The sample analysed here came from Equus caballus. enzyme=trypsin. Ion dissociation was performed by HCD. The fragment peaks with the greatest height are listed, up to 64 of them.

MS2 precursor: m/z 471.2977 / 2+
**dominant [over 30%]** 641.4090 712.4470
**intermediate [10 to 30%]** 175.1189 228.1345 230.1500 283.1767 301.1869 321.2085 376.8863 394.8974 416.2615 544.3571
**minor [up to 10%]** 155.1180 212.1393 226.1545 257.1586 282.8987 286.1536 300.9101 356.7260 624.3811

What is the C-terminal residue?
It is arginine (R).

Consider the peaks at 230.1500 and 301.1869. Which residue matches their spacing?
Difference 71.0369, in line with alanine (A) (residue mass 71.0371).

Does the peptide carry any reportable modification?
No, none to report.

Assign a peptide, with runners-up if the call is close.
TKAPKIQR
Estimated confidence: 99%
Not ruled out: -

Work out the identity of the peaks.
y1 = 175.1189; y3 = 416.2615; y4 = 544.3571; y5 = 641.4090; y5(2+) = 321.2085; y6 = 712.4470; y6(2+) = 356.7260; b2 = 230.1500; b3 = 301.1869; y2-17 = 286.1536; y5-17 = 624.3811; b2-18 = 212.1393; b3-18 = 283.1767; internal PK = 226.1545

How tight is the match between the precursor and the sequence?
The expected m/z is 471.2982, making the error -1.0 ppm.